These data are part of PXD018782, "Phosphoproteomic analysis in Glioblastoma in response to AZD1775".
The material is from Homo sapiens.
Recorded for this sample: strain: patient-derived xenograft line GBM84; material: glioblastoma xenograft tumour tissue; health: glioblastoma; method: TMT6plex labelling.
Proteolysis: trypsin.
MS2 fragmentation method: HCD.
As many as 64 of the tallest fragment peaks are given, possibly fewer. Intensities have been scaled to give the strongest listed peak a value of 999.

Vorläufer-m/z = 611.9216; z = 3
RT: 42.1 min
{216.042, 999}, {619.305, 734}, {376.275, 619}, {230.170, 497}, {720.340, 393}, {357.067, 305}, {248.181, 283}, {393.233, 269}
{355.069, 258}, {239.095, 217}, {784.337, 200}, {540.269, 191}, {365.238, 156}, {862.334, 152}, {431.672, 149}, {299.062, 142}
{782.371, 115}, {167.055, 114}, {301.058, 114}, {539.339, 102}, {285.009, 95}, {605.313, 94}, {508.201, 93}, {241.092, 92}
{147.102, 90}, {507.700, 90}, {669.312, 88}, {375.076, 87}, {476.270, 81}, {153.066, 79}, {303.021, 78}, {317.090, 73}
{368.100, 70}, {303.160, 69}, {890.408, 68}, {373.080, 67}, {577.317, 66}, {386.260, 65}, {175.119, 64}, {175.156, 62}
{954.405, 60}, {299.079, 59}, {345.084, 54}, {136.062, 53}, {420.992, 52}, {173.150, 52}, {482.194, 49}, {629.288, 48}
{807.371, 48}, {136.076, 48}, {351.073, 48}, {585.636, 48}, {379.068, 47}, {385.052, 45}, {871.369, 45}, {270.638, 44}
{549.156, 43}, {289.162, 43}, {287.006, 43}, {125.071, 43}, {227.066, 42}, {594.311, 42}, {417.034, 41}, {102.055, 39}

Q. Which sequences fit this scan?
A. {"[TMT6plex]-YM[Oxidation]EDSTY[Phospho]Y[Phospho]K[TMT6plex]": "high, 99%"}

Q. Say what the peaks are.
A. {"216.042": "Imm-Y(ph)", "619.305": "y2", "376.275": "y1", "230.170": "intact tag", "720.340": "b4-CH4SO", "393.233": "b1", "784.337": "b4", "540.269": "b2", "365.238": "a1", "862.334": "y3", "431.672": "y3²⁺", "605.313": "b3-CH4SO", "669.312": "b3", "476.270": "b2-CH4SO", "954.405": "b6-H2O", "482.194": "y4²⁺", "807.371": "b5-CH4SO", "136.076": "Imm-Y", "871.369": "b5", "102.055": "Imm-E"}